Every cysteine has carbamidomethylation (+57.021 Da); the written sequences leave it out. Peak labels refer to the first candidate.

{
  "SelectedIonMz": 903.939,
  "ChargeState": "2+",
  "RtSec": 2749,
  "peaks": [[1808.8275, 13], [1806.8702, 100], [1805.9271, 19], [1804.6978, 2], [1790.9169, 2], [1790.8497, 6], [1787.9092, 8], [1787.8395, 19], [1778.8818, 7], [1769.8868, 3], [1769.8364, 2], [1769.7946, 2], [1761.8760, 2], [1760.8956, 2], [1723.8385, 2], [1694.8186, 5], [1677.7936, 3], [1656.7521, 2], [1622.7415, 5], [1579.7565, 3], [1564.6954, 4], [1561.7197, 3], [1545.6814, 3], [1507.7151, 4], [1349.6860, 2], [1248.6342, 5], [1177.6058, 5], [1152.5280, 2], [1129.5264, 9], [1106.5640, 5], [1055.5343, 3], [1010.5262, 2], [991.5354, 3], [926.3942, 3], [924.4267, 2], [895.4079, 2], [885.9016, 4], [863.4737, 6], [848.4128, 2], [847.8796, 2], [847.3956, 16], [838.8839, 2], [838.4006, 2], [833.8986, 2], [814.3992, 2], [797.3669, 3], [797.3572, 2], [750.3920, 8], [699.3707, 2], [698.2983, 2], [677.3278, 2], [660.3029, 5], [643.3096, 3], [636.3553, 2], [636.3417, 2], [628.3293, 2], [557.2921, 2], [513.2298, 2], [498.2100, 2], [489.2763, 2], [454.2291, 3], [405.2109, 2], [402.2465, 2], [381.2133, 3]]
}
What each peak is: 402.2465 = y3; 489.2763 = y4; 636.3417 = y5; 750.3920 = y6; 863.4737 = y7; 991.5354 = y8; 1106.5640 = y9; 1177.6058 = y10; 1248.6342 = y11; 1349.6860 = y12; 1579.7565 = y14; 847.3956 = y15^2; 1561.7197 = y14-H2O; 838.4006 = y15-H2O^2; 838.8839 = y15-NH3^2; 926.3942 = b9-H2O; 1806.8702 = precursor
Candidate: LNDN(deam)TAADQINFSNLR
How sure: 0.65
Lower-ranked matches: LN(deam)DNTAADQINFSNLR (0.25); LNDNTAADQINFSNLR selected as M+1 (0.05)
From protein: T9SS C-terminal target domain-containing protein (D1631_00675, A0A3M7TED3)
Position in protein: 371-386
Species: Chryseobacterium nematophagum

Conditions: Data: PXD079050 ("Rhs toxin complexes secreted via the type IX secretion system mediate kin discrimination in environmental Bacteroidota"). Origin (species): Chryseobacterium nematophagum. Experimental condition: material: culture supernatant (secreted proteins); time: overnight culture; extract: TCA precipitation. Digestion: trypsin. The mass spectrometer was timsTOF HT.